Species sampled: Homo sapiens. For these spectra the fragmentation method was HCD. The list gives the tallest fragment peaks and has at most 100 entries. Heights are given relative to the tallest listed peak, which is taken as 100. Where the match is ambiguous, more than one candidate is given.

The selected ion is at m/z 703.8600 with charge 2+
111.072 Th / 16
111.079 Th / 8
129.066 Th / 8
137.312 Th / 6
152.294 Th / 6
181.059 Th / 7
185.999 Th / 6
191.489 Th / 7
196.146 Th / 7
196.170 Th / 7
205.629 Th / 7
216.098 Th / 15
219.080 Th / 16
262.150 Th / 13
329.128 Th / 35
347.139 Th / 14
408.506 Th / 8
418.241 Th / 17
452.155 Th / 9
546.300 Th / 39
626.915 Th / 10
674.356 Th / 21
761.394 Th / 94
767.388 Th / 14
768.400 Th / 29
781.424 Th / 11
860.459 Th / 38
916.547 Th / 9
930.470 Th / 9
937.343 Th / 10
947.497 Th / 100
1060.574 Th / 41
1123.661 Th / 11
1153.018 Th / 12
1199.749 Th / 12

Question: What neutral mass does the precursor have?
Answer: 1405.705 Da, where the mass equals 2 times (m/z − 1.00728).

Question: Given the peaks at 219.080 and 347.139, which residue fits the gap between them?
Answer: Measured gap 128.059 versus residue mass 128.059: a match to glutamine (Q).

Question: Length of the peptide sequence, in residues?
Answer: Peptide length = 14 residues.

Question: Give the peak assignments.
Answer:
- 262.150: y2 +SR
- 418.241: y4 +GV
- 546.300: y6 +GA
- 674.356: y7 +Q
- 761.394: y8 +S
- 860.459: y9 +V
- 947.497: y10 +S
- 1060.574: y11 +I
- 219.080: b2 +MS
- 347.139: b3 +Q
- 930.470: y10-17
- 329.128: b3-18
- 129.066: internal GA
- 216.098: internal SQ

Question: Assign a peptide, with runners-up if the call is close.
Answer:
#1 MSQISVSQGAGVSR (secure, 99%)

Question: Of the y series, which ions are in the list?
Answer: y2, y4, y6, y7, y8, y9, y10 and y11.

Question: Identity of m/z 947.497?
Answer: Ion: y10. m/z: 947.497. Corresponds to the last 10 residues (SVSQGAGVSR), charge 1+.

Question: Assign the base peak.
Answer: m/z: 947.497 | Ion: y10 | Description: the last 10 residues (SVSQGAGVSR), charge 1+